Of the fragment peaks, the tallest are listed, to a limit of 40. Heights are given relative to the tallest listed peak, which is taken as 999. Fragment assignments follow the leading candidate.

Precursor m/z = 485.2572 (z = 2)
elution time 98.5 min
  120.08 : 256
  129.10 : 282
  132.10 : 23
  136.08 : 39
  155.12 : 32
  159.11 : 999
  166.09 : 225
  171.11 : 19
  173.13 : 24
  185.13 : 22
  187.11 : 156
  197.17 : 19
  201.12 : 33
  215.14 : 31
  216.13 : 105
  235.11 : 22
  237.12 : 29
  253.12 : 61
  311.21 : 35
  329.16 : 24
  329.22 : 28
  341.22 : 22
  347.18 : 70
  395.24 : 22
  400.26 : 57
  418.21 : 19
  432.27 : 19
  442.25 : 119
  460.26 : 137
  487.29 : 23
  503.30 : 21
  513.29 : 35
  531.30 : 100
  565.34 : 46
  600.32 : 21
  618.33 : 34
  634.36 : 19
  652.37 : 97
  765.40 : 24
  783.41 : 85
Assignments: y1+ = 166.09, y2+ = 253.12, y5+ = 565.34, y6+ = 652.37, y7+ = 783.41, b2+ = 187.11, y2-H2O+ = 235.11, y6-H2O+ = 634.36, y7-H2O+ = 765.40, a2+ = 159.11, internal-LA = 185.13, internal-SK = 216.13, internal-SKL-H2O = 311.21, internal-MSK-H2O = 329.16, internal-SKL = 329.22, internal-MSK = 347.18, internal-SKLA = 400.26, internal-MSKL = 460.26, immonium F = 120.08
Peptide: SVMSKLASF, probability 99%
Modifications: none
Theoretical neutral mass: 968.5001 Da
Mass error: -0.3 ppm
Cleavages seen: 5 of 8
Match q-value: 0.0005
From protein: Protein mono-ADP-ribosyltransferase PARP14 (PARP14, Q460N5)
Residues: 1396-1404
Species: Homo sapiens
Order not fixed by the main ion series: S1-V2, K5-A7

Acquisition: Sample: Homo sapiens. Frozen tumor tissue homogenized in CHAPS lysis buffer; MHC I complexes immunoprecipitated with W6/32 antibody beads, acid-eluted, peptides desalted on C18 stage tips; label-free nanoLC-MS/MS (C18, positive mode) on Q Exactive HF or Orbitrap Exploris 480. Recorded for this sample: material: lung tumor tissue; clinical group: non-small cell lung carcinoma; extract: MHC class I immunoprecipitation (W6/32), eluted peptides. A protease was not used on the sample before the peptides were measured.